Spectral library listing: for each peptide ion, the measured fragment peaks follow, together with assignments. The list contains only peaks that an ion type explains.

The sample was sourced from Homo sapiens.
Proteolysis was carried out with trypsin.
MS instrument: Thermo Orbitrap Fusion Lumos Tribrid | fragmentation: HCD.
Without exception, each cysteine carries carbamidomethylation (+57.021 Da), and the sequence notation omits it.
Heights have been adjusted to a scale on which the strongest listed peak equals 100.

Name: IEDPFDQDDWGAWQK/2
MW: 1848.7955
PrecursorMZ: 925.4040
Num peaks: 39
120.08 59 imm(F)
129.10 23 y1-H2O
130.09 18 y1-NH3
147.11 23 y1
159.09 85 imm(W)
185.09 36 internal-DP-CO
213.09 28 internal-DP
215.14 75 a2
217.13 94 internal-PF-CO
227.07 12 internal-ED-H2O
243.13 46 b2
245.08 10 internal-ED
245.13 35 internal-PF
257.16 42 y2-H2O
258.14 58 y2-NH3
263.10 10 internal-FD
275.17 40 y2
315.14 67 internal-WQ
358.16 37 b3
360.16 100 internal-DPF
430.17 15 internal-DWGA
443.20 10 internal-GAWQ
461.25 81 y3
475.18 30 internal-DPFD
488.21 24 internal-PFDQ
532.29 34 y4
545.20 21 internal-QDDW
589.31 77 y5
603.24 41 internal-PFDQD
718.27 45 internal-PFDQDD
746.82 14 y12^2+
758.36 10 y6-NH3
775.39 75 y6
890.41 31 y7
1005.44 31 y8
1116.47 26 y9-NH3
1133.50 20 y9
1248.53 38 y10
1492.64 11 y12
Reliability: very high

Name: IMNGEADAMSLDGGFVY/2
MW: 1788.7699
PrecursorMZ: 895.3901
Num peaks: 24
104.05 3 imm(M)
120.08 100 imm(F)
136.08 17 imm(Y)
173.13 6 internal-SL-CO
182.08 16 y1
201.12 6 internal-SL
217.14 17 a2
230.08 11 internal-DGG
245.13 6 b2
258.11 5 internal-GEA
262.12 6 internal-GGF
281.15 15 y2
301.11 10 internal-NGE
316.15 7 internal-SLD
377.15 10 internal-DGGF
616.27 6 b6
713.30 4 b7-H2O
731.30 7 b7
785.32 12 b8-NH3
802.34 13 b8
916.36 5 b9-NH3
933.38 7 b9
1002.40 7 b10-H2O
1020.42 4 b10
Reliability: very high

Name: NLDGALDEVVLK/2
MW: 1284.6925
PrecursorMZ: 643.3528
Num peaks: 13
88.04 17 imm(D)
129.10 16 y1-H2O
147.11 16 y1
200.14 100 a2
211.11 21 b2-NH3
228.13 19 b2
244.09 12 internal-DGA
260.20 10 y2
344.15 13 internal-DEV
359.27 20 y3
587.38 16 y5
702.40 12 y6
943.55 10 y9
Reliability: very high

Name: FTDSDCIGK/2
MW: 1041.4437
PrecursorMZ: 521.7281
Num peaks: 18
84.08 7 imm(K-NH3)
86.10 19 imm(L/I)
120.08 100 imm(F)
129.10 7 y1-H2O
130.09 4 y1-NH3
133.04 6 imm(C(cam))
147.11 6 y1
186.12 3 y2-H2O
204.13 13 y2
221.13 21 a2
231.11 3 b2-H2O
249.12 4 b2
317.22 7 y3
477.25 9 y4
478.12 9 internal-DSDC
679.31 8 y6
794.33 12 y7
895.38 4 y8
Reliability: very high

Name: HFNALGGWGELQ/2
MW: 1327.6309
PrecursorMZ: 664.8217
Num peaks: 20
101.07 15 imm(Q)
102.05 11 imm(E)
110.07 46 imm(H)
120.08 100 imm(F)
130.05 50 y1-NH3
143.12 23 internal-LG-CO
147.08 78 y1
159.09 38 imm(W)
171.11 14 internal-LG
187.07 17 internal-GE
243.13 17 y2-NH3
257.14 9 a2
260.16 47 y2
285.13 17 b2
300.16 11 internal-GEL
470.21 22 b4
583.30 28 b5
697.34 19 b7
940.44 16 b9
1069.48 22 b10
Reliability: very high